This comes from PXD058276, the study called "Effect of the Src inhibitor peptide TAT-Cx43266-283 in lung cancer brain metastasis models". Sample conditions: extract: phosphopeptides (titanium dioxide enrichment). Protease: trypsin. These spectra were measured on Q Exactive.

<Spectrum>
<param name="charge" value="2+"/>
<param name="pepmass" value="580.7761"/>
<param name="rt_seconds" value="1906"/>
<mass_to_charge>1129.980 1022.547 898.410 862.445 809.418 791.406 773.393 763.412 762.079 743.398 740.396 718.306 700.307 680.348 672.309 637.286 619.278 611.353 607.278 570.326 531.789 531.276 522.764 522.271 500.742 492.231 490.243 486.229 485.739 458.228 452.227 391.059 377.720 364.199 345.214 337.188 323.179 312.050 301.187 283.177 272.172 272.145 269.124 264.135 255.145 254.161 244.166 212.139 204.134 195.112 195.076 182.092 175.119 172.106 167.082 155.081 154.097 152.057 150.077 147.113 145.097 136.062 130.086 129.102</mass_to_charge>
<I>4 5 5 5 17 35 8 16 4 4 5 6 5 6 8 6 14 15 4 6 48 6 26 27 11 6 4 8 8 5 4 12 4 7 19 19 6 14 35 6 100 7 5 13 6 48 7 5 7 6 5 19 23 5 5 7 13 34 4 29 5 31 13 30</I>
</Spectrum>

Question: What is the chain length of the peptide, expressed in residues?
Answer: It contains 9 residues.

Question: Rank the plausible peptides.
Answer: RPS(ph)EPLEPR
P(correct): 98%
Not ruled out: none

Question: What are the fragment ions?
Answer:
175.119	y1
254.161	b2
255.145	y2-NH3
272.172	y2
323.179	b3-H3PO4
452.227	b4-H3PO4
531.789	p-H3PO4(2+)
611.353	y5
740.396	y6
791.406	b7-H3PO4
809.418	y7-H3PO4